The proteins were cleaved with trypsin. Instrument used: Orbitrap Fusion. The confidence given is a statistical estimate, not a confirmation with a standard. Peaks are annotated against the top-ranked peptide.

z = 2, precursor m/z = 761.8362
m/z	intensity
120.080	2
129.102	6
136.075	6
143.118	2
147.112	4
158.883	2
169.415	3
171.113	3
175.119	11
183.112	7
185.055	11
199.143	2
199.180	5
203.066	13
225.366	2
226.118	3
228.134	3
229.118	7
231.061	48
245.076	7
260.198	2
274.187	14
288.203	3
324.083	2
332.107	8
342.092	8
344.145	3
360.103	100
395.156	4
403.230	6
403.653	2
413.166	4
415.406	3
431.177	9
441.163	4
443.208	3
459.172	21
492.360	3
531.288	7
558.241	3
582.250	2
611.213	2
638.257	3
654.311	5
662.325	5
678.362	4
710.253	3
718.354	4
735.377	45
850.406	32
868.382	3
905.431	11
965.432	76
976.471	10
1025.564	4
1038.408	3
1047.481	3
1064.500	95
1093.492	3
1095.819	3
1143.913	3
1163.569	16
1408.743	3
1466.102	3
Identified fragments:
120.080 Imm-F
175.119 y1
199.143 internal VV
203.066 a2
229.118 internal EV
231.061 b2
245.076 internal DE
274.187 y2
332.107 a3
342.092 b3-H2O
344.145 internal DEV
360.103 b3
403.230 y3
431.177 a4
441.163 b4-H2O
459.172 b4
531.288 y4
558.241 b5
678.362 y5
718.354 y6-NH3
735.377 y6
850.406 y7
965.432 y8
1047.481 y9-NH3
1064.500 y9
1163.569 y10
Match: DDEVVDDGFQEVR
Match probability: 0.99
Modifications: none
Elemental formula: C63H95N17O27
Theoretical neutral mass: 1521.6583 Da
Mass error: -0.3 ppm
Cleavages seen: 11 of 12
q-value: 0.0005